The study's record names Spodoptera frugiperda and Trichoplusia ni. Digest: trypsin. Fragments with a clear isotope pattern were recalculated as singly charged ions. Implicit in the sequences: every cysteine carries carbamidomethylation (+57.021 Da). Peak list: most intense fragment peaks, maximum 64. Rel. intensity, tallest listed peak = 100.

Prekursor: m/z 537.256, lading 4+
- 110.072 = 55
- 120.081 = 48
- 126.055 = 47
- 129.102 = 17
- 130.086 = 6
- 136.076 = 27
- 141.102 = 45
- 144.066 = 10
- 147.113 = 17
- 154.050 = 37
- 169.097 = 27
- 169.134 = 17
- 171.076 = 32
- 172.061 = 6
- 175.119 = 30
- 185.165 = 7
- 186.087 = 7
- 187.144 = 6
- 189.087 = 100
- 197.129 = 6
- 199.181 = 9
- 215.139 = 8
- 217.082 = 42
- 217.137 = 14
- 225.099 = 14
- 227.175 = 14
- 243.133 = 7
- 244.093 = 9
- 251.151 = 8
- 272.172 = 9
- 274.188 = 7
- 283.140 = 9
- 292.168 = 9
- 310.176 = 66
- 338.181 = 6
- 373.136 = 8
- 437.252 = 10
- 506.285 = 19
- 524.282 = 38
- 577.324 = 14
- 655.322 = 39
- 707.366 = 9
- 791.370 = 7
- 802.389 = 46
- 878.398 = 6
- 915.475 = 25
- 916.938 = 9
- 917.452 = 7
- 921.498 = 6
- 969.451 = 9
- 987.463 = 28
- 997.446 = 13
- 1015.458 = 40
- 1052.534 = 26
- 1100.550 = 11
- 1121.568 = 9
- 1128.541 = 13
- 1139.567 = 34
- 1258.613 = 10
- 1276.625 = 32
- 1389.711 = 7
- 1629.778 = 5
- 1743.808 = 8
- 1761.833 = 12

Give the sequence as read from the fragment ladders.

Precursor m/z 537.256 at 4+ works out to 2144.995 Da neutral mass.

Start at 19.018 (water plus a proton) and follow the y series from the C-terminus:
y1 175.119: +156.101 = R
y2 274.188: +99.069 = V
y3 437.252: +163.064 = Y
y4 524.282: +87.030 = S
y5 655.322: +131.040 = M
y6 802.389: +147.067 = F
y7 915.475: +113.086 = L/I
y8 1052.534: +137.059 = H
y9 1139.567: +87.033 = S
y10 1276.625: +137.058 = H
y11 1389.711: +113.086 = L/I
y(n) 1761.833: +372.122 = a stretch that the mass alone does not identify
Last y ion to whole peptide (MH+): 384.17 = a stretch that the mass alone does not identify

What the steps support is [384.17][372.122]LHSHLFMSYVR; they leave the rest open. Leu and Ile weigh the same, so both are written L.

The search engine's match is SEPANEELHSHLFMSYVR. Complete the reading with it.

384.17 Da is SEPA, whose residues add up to 384.164.
372.122 Da is NEE, whose residues add up to 372.128.
Peptide mass: 2144.995 Da (calculated).

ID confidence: 99%
Marked peaks: 189.09 [a2] | 110.07 [imm. H] | 120.08 [imm. F] | 802.39 [y6] | 141.10 [PA-CO internal] | 217.08 [b2] | 655.32 [y5] | 524.28 [y4] | 1139.57 [y9] | 1276.63 [y10] | 175.12 [y1] | 136.08 [imm. Y] | 169.10 [PA internal] | 1052.53 [y8] | 915.48 [y7] | 225.10 [HS internal] | 1761.83 [y14] | 1258.61 [y10-H2O] | 437.25 [y3] | 283.14 [PAN internal] | 916.94 [y15++] | 244.09 [NE internal] | 251.15 [LH internal] | 373.14 [NEE internal] | 215.14 [EL-CO internal] | 1389.71 [y11] | 274.19 [y2] | 243.13 [EL internal] | 917.45 [y15++ iso1] | 186.09 [AN internal] | 338.18 [LHS internal] | 1629.78 [y13-H2O]